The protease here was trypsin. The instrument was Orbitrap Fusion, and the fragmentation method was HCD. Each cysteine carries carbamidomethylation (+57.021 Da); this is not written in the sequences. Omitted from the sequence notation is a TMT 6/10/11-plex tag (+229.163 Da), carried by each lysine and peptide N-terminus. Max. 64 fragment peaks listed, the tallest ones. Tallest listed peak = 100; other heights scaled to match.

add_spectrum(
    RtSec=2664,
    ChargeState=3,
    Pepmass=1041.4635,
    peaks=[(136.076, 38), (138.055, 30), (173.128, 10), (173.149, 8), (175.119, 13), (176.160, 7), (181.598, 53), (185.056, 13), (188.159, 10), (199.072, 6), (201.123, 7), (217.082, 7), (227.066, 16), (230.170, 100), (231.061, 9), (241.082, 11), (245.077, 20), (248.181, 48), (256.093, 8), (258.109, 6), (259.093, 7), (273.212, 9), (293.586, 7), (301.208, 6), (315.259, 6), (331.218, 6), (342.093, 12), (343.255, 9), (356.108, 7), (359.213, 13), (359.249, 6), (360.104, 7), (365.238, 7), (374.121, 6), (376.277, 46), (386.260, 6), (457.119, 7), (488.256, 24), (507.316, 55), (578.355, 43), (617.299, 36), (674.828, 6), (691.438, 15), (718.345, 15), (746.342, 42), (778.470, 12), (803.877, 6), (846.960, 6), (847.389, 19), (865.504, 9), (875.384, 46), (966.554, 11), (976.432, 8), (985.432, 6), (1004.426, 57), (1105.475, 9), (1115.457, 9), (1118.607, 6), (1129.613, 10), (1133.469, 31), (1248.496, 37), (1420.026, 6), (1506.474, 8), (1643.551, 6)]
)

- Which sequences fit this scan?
  1) EEEEEEEDEDDDASLYTSSLAMK	firm

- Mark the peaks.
  136.076 is imm Y, 173.128 is SL-CO internal, 201.123 is SL internal, 217.082 is ED-CO internal, 227.066 is ED-H2O internal, 230.170 is cleaved tag, 231.061 is DD internal, 241.082 is EE-H2O internal, 245.077 is ED internal, 259.093 is EE internal, 331.218 is a1, 342.093 is DED-H2O internal, 356.108 is EED-H2O internal, 359.213 is b1, 359.249 is y1-NH3, 360.104 is DED internal, 374.121 is EED internal, 376.277 is y1, 488.256 is b2, 507.316 is y2, 578.355 is y3, 617.299 is b3, 691.438 is y4, 718.345 is a4, 746.342 is b4, 778.470 is y5, 847.389 is a5, 865.504 is y6, 875.384 is b5, 966.554 is y7, 976.432 is a6, 1004.426 is b6, 1105.475 is a7, 1115.457 is b7-H2O, 1129.613 is y8, 1133.469 is b7, 1248.496 is b8